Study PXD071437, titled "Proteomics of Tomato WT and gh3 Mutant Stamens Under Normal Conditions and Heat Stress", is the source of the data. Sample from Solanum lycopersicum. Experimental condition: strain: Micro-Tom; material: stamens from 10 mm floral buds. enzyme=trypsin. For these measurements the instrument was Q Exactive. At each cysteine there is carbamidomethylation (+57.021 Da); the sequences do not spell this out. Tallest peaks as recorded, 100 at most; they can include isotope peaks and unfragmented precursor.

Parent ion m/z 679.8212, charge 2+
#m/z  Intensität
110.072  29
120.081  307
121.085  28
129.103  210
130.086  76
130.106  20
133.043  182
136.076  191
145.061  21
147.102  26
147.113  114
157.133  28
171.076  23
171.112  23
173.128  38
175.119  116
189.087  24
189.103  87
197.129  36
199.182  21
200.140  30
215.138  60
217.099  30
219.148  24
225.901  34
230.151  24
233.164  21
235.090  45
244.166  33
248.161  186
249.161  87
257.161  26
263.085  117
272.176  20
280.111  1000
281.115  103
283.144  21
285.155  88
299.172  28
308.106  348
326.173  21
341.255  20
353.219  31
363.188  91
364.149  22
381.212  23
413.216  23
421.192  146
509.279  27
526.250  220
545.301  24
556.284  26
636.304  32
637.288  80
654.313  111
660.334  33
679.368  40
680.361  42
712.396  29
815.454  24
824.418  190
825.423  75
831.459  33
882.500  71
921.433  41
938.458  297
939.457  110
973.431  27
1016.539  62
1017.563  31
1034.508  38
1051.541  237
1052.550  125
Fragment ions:
- imm. F, 120.081
- imm. F 13C, 121.085
- y1-H2O, 129.103
- y1-NH3, 130.086
- y1-H2O 13C, 130.106
- a1, 133.043
- imm. Y, 136.076
- y1, 147.113
- internal GL, 171.112
- y2-H2O, 230.151
- y2, 248.161
- a2, 280.111
- a2 13C, 281.115
- internal LNG, 285.155
- internal GLQ, 299.172
- b2, 308.106
- y3, 363.188
- internal NGLQ, 413.216
- b3, 421.192
- y4, 526.250
- y5-H2O, 636.304
- y5-NH3, 637.288
- y5, 654.313
- y7, 824.418
- y7 13C, 825.423
- y8-NH3, 921.433
- y8, 938.458
- y8 13C, 939.457
- y9-NH3, 1034.508
- y9, 1051.541
- y9 13C, 1052.550
Peptide: CFLNGLQYDTK, confident
Monoisotopic mass: 1357.6336 Da
Explained intensity: 75%
Backbone bonds with an ion: 8 of 10
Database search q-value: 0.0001
Protein match: Purple acid phosphatase (A0A3Q7JSD6)
Location: 116-126
Species: Solanum lycopersicum
Measured neutral mass: 1357.628 Da
Residues whose order the peaks leave open: C1-F2, G5-L6